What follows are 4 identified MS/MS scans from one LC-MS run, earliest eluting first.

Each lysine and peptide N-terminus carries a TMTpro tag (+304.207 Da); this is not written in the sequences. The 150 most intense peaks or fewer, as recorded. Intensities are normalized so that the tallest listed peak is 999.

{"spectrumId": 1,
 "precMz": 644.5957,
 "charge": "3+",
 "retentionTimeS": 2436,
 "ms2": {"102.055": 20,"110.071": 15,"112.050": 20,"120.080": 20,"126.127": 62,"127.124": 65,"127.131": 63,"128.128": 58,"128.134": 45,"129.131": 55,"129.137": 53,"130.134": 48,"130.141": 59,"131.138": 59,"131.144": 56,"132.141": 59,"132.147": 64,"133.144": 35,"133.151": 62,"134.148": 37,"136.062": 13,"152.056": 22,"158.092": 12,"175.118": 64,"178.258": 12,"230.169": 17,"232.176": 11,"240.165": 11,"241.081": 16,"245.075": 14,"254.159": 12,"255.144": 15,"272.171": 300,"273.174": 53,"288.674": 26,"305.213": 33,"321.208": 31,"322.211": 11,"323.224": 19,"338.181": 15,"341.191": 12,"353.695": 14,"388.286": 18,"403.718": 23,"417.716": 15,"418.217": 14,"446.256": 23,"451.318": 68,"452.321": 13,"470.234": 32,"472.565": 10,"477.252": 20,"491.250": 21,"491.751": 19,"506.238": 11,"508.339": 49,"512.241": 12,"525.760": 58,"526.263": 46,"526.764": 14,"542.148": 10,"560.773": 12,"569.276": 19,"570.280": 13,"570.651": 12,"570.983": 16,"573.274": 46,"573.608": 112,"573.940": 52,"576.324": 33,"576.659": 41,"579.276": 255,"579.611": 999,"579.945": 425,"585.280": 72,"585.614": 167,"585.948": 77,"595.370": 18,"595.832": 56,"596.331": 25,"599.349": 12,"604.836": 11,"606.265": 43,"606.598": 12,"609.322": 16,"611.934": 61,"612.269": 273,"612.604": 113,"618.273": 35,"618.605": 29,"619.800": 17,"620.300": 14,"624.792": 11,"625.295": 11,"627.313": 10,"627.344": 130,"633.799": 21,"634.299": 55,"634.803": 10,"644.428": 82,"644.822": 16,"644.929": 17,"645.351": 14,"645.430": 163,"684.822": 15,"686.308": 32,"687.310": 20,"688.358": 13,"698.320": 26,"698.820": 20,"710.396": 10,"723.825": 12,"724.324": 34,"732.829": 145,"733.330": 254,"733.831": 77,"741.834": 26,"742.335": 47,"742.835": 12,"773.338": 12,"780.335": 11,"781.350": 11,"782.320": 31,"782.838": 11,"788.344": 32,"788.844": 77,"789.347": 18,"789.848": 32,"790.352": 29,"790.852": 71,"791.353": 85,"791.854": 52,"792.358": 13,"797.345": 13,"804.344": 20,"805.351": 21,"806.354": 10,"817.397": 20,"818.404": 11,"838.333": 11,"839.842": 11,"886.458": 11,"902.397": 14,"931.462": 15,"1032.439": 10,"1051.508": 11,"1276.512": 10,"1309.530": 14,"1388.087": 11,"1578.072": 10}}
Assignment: RDEEFS(ph)SEES(ph)PR [highly likely, 95%]
Monoisotopic mass: 1930.7672 Da
Explained intensity: 26%
Neutral mass: 1930.765 Da
Stretches of unproven order: R1-D2, S6-S10
Explained peaks: 102.055 imm(E); 120.080 imm(F); 126.127 tag reporter; 127.124 tag reporter; 127.131 tag reporter; 128.128 tag reporter; 128.134 tag reporter; 129.131 tag reporter; 129.137 tag reporter; 130.134 tag reporter; 130.141 tag reporter; 131.138 tag reporter; 131.144 tag reporter; 132.141 tag reporter; 132.147 tag reporter; 133.144 tag reporter; 133.151 tag reporter; 134.148 tag reporter; 158.092 y1-NH3+; 175.118 y1+; 254.159 y2-H2O+; 255.144 y2-NH3+; 272.171 y2+; 273.174 y2+ iso1; 288.674 b2++; 305.213 intact tag; 341.191 y3-H3PO4+; 417.716 b4++; 418.217 b4++ iso1; 470.234 y4-H3PO4+; 491.250 b5++; 491.751 b5++ iso1; 525.760 b6-H3PO4++; 526.263 b6-H3PO4++ iso1; 526.764 b6-H3PO4++ iso2; 569.276 b7-H3PO4++; 611.934 parent-H3PO4+++; 633.799 b8-H3PO4++; 686.308 y6-H3PO4+; 687.310 y6-H3PO4+ iso1; 688.358 b3-NH3+; 698.320 b9-H3PO4++; 698.820 b9-H3PO4++ iso1; 817.397 b4-NH3+; 818.404 b4-NH3+ iso1

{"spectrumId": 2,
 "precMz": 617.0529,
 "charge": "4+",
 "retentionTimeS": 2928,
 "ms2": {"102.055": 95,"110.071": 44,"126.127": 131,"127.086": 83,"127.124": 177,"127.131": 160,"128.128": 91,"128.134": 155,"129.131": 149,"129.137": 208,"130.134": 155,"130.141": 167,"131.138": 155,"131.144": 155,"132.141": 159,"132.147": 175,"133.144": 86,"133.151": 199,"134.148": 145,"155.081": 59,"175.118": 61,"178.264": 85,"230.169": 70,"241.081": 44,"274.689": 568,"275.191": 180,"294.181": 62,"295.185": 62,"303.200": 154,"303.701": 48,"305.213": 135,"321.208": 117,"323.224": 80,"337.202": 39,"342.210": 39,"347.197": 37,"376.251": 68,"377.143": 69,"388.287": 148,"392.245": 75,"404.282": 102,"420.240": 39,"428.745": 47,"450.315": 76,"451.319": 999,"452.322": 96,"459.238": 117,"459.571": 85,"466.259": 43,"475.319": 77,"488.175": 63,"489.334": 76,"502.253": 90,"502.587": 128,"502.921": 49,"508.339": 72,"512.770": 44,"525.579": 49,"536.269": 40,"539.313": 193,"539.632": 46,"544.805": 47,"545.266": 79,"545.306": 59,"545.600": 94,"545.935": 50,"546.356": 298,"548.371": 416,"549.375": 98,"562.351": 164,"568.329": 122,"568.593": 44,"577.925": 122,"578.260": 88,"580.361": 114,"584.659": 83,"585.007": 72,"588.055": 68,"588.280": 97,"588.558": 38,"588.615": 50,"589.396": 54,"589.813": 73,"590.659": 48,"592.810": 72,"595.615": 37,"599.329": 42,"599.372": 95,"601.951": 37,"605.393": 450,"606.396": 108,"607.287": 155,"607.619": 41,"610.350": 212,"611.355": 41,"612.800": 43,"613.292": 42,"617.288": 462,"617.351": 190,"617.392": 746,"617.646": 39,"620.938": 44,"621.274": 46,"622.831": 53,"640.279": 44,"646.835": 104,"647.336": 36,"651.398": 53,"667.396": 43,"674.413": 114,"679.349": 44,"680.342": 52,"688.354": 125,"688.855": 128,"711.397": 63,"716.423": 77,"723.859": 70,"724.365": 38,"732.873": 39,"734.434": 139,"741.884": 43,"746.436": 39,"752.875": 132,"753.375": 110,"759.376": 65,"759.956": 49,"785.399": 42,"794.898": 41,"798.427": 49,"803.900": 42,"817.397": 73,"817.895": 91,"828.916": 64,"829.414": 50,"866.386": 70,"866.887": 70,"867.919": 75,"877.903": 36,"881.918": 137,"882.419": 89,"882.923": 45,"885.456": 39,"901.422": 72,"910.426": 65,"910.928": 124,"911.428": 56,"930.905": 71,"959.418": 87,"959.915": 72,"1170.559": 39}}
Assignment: SFATSSHRNT(ph)EEEGPK [almost certain, 98%]
Monoisotopic mass: 2464.1881 Da
Explained intensity: 58%
Neutral mass: 2464.182 Da
Stretches of unproven order: H7-R8, T10-E12
Explained peaks: 102.055 imm(E); 110.071 imm(H); 126.127 tag reporter; 127.086 GP-CO internal; 127.124 tag reporter; 127.131 tag reporter; 128.128 tag reporter; 128.134 tag reporter; 129.131 tag reporter; 129.137 tag reporter; 130.134 tag reporter; 130.141 tag reporter; 131.138 tag reporter; 131.144 tag reporter; 132.141 tag reporter; 132.147 tag reporter; 133.144 tag reporter; 133.151 tag reporter; 134.148 tag reporter; 155.081 GP internal; 274.689 y2++; 275.191 y2++ iso1; 303.200 y3++; 303.701 y3++ iso1; 305.213 intact tag; 392.245 b1+; 451.319 y1+; 452.322 y1+ iso1; 539.313 b2+; 548.371 y2+; 549.375 y2+ iso1; 577.925 b12+++; 578.260 b12+++ iso1; 589.813 b8++; 605.393 y3+; 606.396 y3+ iso1; 610.350 b3+; 611.355 b3+ iso1; 612.800 parent-NH3++++; 620.938 b13+++; 621.274 b13+++ iso1; 646.835 b9++; 647.336 b9++ iso1; 688.354 b10-H3PO4++; 688.855 b10-H3PO4++ iso1; 711.397 b4+; 716.423 y4-H2O+; 734.434 y4+; 741.884 y10-H3PO4++; 752.875 b11-H3PO4++; 753.375 b11-H3PO4++ iso1; 785.399 y11-H3PO4++; 798.427 b5+; 817.397 b12-H3PO4++; 817.895 b12-H3PO4++ iso1; 828.916 y12-H3PO4++; 829.414 y12-H3PO4++ iso1; 866.386 b12++; 866.887 b12++ iso1; 877.903 y12++; 881.918 b13-H3PO4++; 882.419 b13-H3PO4++ iso1; 882.923 b13-H3PO4++ iso2; 885.456 b6+; 910.426 b14-H3PO4++; 910.928 b14-H3PO4++ iso1; 911.428 b14-H3PO4++ iso2; 930.905 b13++; 959.418 b14++; 959.915 b14++ iso1

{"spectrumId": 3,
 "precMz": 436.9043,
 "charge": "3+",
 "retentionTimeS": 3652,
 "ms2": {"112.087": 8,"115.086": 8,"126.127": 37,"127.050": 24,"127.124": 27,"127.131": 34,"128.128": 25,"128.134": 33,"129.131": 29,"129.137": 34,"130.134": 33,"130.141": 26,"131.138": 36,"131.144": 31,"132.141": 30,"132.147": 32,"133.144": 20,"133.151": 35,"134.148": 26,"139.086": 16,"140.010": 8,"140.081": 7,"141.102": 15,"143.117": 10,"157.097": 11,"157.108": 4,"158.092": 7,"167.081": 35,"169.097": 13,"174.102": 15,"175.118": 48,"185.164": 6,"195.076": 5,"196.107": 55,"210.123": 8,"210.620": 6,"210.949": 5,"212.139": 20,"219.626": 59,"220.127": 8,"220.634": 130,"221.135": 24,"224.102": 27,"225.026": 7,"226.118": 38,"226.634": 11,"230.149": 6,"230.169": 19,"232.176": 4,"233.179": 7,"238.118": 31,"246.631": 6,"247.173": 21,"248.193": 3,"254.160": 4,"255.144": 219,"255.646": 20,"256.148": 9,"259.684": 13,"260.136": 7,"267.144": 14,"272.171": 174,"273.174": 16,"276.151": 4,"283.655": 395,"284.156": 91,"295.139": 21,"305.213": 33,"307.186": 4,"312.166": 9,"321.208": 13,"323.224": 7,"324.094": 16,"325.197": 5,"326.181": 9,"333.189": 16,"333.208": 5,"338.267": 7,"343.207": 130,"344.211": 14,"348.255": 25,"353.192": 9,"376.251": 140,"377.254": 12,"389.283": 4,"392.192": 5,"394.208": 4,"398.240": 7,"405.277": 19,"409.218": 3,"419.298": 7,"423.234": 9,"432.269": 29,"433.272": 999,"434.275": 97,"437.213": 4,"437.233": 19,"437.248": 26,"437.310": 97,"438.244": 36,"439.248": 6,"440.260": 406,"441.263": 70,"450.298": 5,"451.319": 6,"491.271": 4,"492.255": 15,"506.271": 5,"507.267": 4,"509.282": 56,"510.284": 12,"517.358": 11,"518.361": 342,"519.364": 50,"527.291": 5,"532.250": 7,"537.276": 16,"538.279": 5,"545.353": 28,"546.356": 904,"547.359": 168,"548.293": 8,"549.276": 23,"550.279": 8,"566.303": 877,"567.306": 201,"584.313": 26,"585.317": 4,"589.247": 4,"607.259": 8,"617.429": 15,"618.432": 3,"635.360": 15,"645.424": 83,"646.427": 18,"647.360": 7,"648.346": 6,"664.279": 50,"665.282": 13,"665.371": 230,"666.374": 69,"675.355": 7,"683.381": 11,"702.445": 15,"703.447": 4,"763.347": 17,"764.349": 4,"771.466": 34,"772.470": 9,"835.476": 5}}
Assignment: AGIVGS(ph)PAPR [almost certain, 99%]
Monoisotopic mass: 1307.6923 Da
Explained intensity: 86%
Neutral mass: 1307.691 Da
Stretches of unproven order: none
Explained peaks: 112.087 imm(R-NH3); 126.127 tag reporter; 127.124 tag reporter; 127.131 tag reporter; 128.128 tag reporter; 128.134 tag reporter; 129.131 tag reporter; 129.137 tag reporter; 130.134 tag reporter; 130.141 tag reporter; 131.138 tag reporter; 131.144 tag reporter; 132.141 tag reporter; 132.147 tag reporter; 133.144 tag reporter; 133.151 tag reporter; 134.148 tag reporter; 141.102 PA-CO internal; 157.097 VG internal; 157.108 y1-H2O+; 158.092 y1-NH3+; 169.097 PA internal; 175.118 y1+; 220.634 y4++; 221.135 y4++ iso1; 225.026 GS(ph) internal; 254.160 y2-H2O+; 255.144 y2-NH3+; 256.148 y2-NH3+ iso1; 272.171 y2+; 273.174 y2+ iso1; 283.655 y6-H3PO4++; 284.156 y6-H3PO4++ iso1; 305.213 intact tag; 324.094 VGS(ph) internal; 325.197 y3-H2O+; 326.181 y3-NH3+; 333.189 y7-H3PO4++; 343.207 y3+; 344.211 y3+ iso1; 348.255 a1+; 376.251 b1+; 377.254 b1+ iso1; 405.277 a2+; 423.234 y4-NH3+; 433.272 b2+; 434.275 b2+ iso1; 440.260 y4+; 441.263 y4+ iso1; 509.282 y5-H3PO4+; 510.284 y5-H3PO4+ iso1; 518.361 a3+; 519.364 a3+ iso1; 546.356 b3+; 547.359 b3+ iso1; 566.303 y6-H3PO4+; 567.306 y6-H3PO4+ iso1; 589.247 y5-H2O+; 607.259 y5+; 617.429 a4+; 618.432 a4+ iso1; 645.424 b4+; 646.427 b4+ iso1; 664.279 y6+; 665.282 y6+ iso1; 665.371 y7-H3PO4+; 666.374 y7-H3PO4+ iso1; 702.445 b5+; 703.447 b5+ iso1; 763.347 y7+; 764.349 y7+ iso1; 771.466 b6-H3PO4+; 772.470 b6-H3PO4+ iso1; 835.476 y9-H3PO4+

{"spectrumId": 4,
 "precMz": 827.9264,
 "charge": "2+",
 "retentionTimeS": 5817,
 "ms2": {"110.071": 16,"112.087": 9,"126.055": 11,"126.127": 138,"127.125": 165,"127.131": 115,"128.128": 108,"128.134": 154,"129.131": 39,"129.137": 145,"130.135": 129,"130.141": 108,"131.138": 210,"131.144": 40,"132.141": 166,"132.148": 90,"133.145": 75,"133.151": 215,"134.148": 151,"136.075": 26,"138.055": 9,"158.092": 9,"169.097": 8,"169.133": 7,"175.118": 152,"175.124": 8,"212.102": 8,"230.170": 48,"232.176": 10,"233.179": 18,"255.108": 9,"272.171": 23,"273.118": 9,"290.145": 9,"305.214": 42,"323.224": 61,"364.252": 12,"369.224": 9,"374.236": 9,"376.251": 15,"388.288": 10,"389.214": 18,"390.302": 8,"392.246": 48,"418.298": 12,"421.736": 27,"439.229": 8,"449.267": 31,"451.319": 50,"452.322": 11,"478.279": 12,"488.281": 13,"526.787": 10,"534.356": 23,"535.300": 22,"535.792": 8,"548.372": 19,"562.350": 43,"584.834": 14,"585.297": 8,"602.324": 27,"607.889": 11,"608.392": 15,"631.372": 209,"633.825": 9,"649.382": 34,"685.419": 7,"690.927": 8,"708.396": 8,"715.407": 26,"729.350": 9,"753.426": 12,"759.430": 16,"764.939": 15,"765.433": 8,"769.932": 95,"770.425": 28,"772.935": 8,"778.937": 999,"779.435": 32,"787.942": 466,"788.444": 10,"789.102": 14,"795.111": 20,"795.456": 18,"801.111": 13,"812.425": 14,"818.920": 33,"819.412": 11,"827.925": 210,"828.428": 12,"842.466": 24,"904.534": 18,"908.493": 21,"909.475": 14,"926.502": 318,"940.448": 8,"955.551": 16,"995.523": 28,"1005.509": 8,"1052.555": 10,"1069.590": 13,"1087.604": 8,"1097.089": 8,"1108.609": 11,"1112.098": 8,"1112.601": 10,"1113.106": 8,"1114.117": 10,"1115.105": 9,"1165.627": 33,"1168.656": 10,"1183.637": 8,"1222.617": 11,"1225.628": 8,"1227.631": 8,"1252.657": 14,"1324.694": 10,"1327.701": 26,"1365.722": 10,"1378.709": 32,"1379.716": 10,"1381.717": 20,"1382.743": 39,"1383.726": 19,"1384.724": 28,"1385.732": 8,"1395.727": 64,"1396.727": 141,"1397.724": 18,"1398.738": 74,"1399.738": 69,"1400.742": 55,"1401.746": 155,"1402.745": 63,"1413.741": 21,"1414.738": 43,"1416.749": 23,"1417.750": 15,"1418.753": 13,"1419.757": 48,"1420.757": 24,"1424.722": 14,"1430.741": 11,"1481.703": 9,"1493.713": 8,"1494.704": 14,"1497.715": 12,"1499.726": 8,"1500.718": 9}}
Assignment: SGLS(ph)PNLNVVDR [almost certain, 99%]
Monoisotopic mass: 1653.8412 Da
Explained intensity: 65%
Neutral mass: 1653.838 Da
Stretches of unproven order: P5-N6
Explained peaks: 112.087 imm(R-NH3); 126.127 tag reporter; 127.125 tag reporter; 127.131 tag reporter; 128.128 tag reporter; 128.134 tag reporter; 129.131 tag reporter; 129.137 tag reporter; 130.135 tag reporter; 130.141 tag reporter; 131.138 tag reporter; 131.144 tag reporter; 132.141 tag reporter; 132.148 tag reporter; 133.145 tag reporter; 133.151 tag reporter; 134.148 tag reporter; 158.092 y1-NH3+; 175.118 y1+; 212.102 PN internal; 273.118 y2-NH3+; 290.145 y2+; 305.214 intact tag; 364.252 a1+; 389.214 y3+; 392.246 b1+; 439.229 PNLN internal; 449.267 b2+; 488.281 y4+; 534.356 a3+; 562.350 b3+; 585.297 y5-NH3+; 602.324 y5+; 631.372 b4-H3PO4+; 715.407 y6+; 729.350 b4+; 778.937 parent-H3PO4++; 779.435 parent-H3PO4++ iso1; 812.425 y7-NH3+; 818.920 parent-H2O++; 819.412 parent-NH3++; 827.925 parent++; 828.428 parent++ iso1; 842.466 b6-H3PO4+; 908.493 y8-H2O+; 909.475 y8-NH3+; 926.502 y8+; 940.448 b6+; 955.551 b7-H3PO4+; 995.523 y9-H3PO4+; 1069.590 b8-H3PO4+; 1108.609 y10-H3PO4+; 1165.627 y11-H3PO4+; 1168.656 b9-H3PO4+; 1382.743 b11-H3PO4+

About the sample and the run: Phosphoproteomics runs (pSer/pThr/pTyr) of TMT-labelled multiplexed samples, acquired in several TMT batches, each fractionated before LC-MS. The proteins underwent trypsin digestion. Method used for fragmentation: HCD.